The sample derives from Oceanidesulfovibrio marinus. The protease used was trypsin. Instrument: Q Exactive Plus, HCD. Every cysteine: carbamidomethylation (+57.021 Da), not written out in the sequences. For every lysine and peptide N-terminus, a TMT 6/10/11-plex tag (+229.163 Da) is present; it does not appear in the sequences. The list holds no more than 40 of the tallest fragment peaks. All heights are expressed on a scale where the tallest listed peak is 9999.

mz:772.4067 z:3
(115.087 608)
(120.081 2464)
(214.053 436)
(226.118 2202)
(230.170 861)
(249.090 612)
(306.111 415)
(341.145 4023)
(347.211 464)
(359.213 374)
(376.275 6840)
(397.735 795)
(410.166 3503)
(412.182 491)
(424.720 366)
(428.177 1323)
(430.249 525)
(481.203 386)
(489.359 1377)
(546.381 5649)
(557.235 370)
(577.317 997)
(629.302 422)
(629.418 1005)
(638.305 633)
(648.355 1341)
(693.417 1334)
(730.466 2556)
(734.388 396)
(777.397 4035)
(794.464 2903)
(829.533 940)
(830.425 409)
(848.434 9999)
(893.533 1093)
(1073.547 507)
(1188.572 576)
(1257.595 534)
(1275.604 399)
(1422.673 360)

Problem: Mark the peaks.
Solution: imm(F) = 120.081, PQ internal = 226.118, tag ion = 230.170, TM[Oxidation] internal = 249.090, TM[Oxidation]G internal = 306.111, PQD internal = 341.145, y4^2+ = 347.211, b1 = 359.213, y1 = 376.275, y5^2+ = 397.735, APQD internal = 412.182, PQDS internal = 428.177, b2 = 430.249, y2 = 489.359, y3 = 546.381, b3 = 577.317, y4-CH4SO = 629.418, b4 = 648.355, y4 = 693.417, y5-CH4SO = 730.466, y11^2+ = 734.388, b5 = 777.397, y5 = 794.464, y6-CH4SO = 829.533, b6-H2O = 830.425, b6 = 848.434, y6 = 893.533, b8 = 1073.547, b9 = 1188.572, b10-H2O = 1257.595, b10 = 1275.604, b11 = 1422.673

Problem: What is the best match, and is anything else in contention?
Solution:
- EAFAEAPQDSFVTM[Oxidation]GIK (0.99)